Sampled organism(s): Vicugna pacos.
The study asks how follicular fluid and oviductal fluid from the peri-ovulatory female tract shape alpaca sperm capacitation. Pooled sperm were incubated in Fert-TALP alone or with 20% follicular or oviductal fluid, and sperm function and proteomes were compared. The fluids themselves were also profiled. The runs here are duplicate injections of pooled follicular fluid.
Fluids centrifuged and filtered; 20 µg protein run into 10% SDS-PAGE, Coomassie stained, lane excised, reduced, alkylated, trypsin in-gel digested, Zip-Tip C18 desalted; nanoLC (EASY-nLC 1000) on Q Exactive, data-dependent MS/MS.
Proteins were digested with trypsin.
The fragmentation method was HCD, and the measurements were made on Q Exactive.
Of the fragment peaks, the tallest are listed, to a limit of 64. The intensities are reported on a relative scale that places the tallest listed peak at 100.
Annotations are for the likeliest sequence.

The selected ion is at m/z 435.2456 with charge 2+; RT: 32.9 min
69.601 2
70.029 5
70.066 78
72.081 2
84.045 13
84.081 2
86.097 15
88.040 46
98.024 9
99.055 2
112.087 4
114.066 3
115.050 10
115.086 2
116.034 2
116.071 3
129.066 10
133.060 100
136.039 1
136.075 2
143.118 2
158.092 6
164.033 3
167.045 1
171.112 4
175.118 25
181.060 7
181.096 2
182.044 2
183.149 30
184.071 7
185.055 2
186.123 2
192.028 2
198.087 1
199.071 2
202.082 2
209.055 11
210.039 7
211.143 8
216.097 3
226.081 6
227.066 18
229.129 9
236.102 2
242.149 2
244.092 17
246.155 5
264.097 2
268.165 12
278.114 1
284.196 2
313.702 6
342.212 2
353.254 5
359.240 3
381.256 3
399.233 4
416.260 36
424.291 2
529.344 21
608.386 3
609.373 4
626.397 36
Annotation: y1 +R at 175.118, y2 +A at 246.155, y3 +L at 359.240, y4 +G at 416.260, y5 +L at 529.344, y6 +P at 626.397, y6²⁺ at 313.702, b2 +DQ at 244.092, y1-NH3 at 158.092, y2-NH3 at 229.129, y3-NH3 at 342.212, y4-NH3 at 399.233, y6-NH3 at 609.373, b2-H2O at 226.081, b2-NH3 at 227.066, a1 at 88.040, a2 at 216.097, internal-LG-CO at 143.118, internal-LG at 171.112, internal-PL-CO at 183.149, internal-PL at 211.143, internal-GLA at 242.149, internal-PLG at 268.165, internal-LGL at 284.196, P immonium at 70.066, Q-NH3 immonium at 84.045, L/I immonium at 86.097, R-NH3 immonium at 112.087
Ranking:
1) DQPLGLAR 0.99
Mods: none
Chemical formula: C37H64N12O12
Calculated mass: 868.4767 Da
Bonds covered: 6 of 7
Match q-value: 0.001
Taxon: Vicugna pacos
Residues whose order the peaks leave open: D1-Q2